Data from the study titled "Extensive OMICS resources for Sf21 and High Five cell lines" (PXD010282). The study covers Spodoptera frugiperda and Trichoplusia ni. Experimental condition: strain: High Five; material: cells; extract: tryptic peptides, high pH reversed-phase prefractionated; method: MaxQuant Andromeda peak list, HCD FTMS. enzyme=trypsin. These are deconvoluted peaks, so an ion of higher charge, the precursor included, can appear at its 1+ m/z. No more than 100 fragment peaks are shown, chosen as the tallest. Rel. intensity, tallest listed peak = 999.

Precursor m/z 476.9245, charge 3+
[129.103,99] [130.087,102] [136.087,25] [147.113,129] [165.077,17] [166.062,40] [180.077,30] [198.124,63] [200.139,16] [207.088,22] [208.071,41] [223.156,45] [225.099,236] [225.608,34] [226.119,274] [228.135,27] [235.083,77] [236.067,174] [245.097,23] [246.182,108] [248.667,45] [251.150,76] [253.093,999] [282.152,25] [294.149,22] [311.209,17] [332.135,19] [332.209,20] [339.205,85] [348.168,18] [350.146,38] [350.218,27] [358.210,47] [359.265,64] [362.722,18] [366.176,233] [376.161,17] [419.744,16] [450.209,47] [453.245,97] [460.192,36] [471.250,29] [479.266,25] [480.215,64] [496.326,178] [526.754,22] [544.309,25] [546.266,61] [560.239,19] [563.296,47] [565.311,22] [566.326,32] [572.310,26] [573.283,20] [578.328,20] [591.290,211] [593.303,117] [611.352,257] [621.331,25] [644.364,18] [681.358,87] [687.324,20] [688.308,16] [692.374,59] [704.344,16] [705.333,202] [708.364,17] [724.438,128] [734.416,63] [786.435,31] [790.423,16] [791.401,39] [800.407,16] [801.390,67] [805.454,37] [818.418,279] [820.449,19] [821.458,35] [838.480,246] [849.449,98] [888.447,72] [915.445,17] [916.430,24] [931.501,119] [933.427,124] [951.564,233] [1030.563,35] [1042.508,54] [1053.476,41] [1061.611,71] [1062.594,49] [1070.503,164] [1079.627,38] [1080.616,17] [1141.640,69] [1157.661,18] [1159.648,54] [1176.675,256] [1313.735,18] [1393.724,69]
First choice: DHPQINIDHIVK
Confidence: very high, 99%
Alternative assignments: none in contention
Modified residues: none
Precursor mass error: -0.3 ppm
Matched intensity: 74%
Bonds covered: 11 of 11
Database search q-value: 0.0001
Source protein: Pescadillo homolog (LOC113491694, A0A7E5V8J5)
Position in protein: 110-121
Protein's organism: Trichoplusia ni
Measured neutral mass: 1427.752 Da
Order not fixed by the main ion series: none
Peaks accounted for: y1-18 (129.103) | y1-17 (130.087) | y1 (147.113) | internal-PQ-28 (198.124) | internal-IN-28 (200.139) | internal-HI-28 (223.156) | a2 (225.099) | internal-PQ (226.119) | internal-IN (228.135) | b2-18 (235.083) | y2 (246.182) | y4(2+) (248.667) | internal-HI (251.150) | b2 (253.093) | b3-18 (332.135) | internal-PQI (339.205) | b3 (350.146) | internal-HIV (350.218) | y3 (359.265) | y6(2+) (362.722) | internal-IDH (366.176) | y7(2+) (419.744) | internal-PQIN (453.245) | b4-18 (460.192) | parent-17(3+) (471.250) | internal-IDHI (479.266) | y4 (496.326) | b9-18(2+) (526.754) | a5 (563.296) | b5-18 (573.283) | b5 (591.290) | y5 (611.352) | internal-PQINID (681.358) | b6-18 (687.324) | b6-17 (688.308) | b6 (705.333) | y6 (724.438) | a7 (790.423) | b7-18 (800.407) | b7-17 (801.390) | b7 (818.418) | y7-17 (821.458) | y7 (838.480) | y8 (951.564) | a9 (1042.508) | b9-17 (1053.476) | y9-18 (1061.611) | y9-17 (1062.594) | b9 (1070.503) | y9 (1079.627) | y10-17 (1159.648) | y10 (1176.675) | y11 (1313.735)